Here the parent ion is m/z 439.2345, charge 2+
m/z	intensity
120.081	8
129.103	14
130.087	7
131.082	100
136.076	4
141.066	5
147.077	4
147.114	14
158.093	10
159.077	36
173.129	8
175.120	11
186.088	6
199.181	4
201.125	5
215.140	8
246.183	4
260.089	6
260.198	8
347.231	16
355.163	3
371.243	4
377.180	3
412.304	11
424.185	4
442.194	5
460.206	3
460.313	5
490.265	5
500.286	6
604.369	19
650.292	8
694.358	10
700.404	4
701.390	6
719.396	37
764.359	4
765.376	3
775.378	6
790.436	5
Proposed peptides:
1. SADGSLSLK | 0.70
2. SADGSLSIK | 0.30
The sequence fits with Ile and with Leu.
Measured neutral mass: 876.454 Da
Ion assignments under the best match: 129.103 y1-H2O; 130.087 y1-NH3; 131.082 a2; 141.066 b2-H2O; 147.114 y1; 159.077 b2; 173.129 internal SL-CO; 201.125 internal SL; 260.089 internal DGS; 260.198 y2; 347.231 y3; 460.313 y4; 604.369 y6; 701.390 y7-H2O; 719.396 y7; 790.436 y8

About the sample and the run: Digested with trypsin. Frag. method: HCD.